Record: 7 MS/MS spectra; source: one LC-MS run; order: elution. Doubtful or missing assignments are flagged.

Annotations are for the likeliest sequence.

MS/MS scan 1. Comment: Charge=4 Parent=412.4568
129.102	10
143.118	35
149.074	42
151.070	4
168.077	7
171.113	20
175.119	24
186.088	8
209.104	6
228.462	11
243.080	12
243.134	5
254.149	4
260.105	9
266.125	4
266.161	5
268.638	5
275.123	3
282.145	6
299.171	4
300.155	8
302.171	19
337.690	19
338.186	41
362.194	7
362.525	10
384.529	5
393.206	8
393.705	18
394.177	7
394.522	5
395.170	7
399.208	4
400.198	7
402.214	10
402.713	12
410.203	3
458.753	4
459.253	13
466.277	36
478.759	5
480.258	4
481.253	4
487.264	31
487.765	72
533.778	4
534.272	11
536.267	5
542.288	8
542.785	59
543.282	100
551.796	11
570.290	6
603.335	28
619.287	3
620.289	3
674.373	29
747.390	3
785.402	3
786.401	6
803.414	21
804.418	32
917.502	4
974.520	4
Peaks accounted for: none made
Call: none found

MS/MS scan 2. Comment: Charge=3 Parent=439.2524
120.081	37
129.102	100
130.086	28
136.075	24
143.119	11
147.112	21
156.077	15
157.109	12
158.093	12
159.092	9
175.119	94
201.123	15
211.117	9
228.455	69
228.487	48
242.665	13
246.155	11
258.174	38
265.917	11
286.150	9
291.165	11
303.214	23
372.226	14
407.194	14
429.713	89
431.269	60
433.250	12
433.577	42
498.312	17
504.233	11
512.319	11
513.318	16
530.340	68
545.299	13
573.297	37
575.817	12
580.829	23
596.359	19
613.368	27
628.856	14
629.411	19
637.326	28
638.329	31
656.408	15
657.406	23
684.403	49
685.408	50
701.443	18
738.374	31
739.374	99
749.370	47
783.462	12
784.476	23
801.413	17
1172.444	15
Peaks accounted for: none made
Call: none found

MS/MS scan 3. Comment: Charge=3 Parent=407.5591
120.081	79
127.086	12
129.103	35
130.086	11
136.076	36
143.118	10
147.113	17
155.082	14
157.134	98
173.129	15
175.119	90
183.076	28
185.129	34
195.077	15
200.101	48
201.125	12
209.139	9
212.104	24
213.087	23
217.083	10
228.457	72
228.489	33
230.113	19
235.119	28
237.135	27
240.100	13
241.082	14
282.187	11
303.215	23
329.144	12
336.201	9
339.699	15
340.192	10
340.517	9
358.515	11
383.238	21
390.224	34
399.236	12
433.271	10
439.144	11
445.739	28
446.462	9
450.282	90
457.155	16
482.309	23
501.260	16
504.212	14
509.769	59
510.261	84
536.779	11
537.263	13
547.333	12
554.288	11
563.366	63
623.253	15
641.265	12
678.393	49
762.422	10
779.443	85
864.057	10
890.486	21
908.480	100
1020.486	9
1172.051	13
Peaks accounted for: none made
Call: no reliable match

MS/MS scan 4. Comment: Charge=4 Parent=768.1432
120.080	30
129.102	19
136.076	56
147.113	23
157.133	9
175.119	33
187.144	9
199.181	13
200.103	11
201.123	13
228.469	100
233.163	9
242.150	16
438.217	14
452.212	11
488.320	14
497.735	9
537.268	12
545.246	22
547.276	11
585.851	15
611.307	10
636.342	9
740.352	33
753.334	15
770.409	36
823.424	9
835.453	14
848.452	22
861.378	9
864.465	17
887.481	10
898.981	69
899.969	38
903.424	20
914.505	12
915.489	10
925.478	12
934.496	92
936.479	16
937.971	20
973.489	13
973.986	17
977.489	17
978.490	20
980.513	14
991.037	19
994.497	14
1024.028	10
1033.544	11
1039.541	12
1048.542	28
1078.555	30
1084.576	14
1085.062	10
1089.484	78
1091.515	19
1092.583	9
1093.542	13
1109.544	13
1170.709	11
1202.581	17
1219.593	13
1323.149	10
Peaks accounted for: none made
Call: unidentified

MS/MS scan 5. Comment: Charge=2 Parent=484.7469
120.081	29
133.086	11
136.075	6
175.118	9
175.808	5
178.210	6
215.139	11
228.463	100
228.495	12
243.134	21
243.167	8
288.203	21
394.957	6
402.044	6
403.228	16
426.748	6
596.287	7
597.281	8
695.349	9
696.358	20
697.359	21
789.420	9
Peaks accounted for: none made
Call: not identified

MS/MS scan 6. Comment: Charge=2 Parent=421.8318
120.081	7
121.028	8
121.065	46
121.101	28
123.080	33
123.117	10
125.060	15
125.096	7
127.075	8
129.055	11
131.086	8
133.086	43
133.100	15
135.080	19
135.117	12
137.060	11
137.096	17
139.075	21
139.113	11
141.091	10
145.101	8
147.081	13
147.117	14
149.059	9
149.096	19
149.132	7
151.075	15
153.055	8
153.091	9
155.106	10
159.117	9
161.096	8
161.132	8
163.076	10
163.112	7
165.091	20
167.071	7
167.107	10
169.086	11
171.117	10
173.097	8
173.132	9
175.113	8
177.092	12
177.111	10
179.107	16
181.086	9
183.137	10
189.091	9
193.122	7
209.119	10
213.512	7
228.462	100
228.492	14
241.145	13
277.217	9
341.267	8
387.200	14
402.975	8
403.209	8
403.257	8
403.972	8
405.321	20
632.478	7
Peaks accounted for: none made
Call: no peptide assigned

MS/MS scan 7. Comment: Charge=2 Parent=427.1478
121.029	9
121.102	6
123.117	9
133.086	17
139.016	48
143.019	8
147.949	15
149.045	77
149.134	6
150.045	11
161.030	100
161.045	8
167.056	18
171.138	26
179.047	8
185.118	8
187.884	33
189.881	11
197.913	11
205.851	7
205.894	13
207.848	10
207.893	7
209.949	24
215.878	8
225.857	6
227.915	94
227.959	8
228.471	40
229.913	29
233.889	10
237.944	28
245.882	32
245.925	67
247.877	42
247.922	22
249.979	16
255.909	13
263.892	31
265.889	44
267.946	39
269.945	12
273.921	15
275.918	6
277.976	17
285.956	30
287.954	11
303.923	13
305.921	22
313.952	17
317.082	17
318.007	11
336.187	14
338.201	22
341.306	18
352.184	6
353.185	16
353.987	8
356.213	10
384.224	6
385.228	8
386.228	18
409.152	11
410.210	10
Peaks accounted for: none made
Call: unknown

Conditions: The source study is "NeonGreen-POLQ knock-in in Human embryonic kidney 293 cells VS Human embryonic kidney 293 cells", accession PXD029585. The material is from Homo sapiens. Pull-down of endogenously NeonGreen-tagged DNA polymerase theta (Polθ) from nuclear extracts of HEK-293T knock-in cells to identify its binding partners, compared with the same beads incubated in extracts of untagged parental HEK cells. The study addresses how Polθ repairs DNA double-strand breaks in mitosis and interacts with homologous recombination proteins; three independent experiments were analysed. Sample details: strain: HEK-293T; material: nuclear extract; extract: mNeonGreen-Trap immunoprecipitation. Proteins were cut into peptides with trypsin. Mass spectrometer Orbitrap Exploris 480, fragmentation HCD.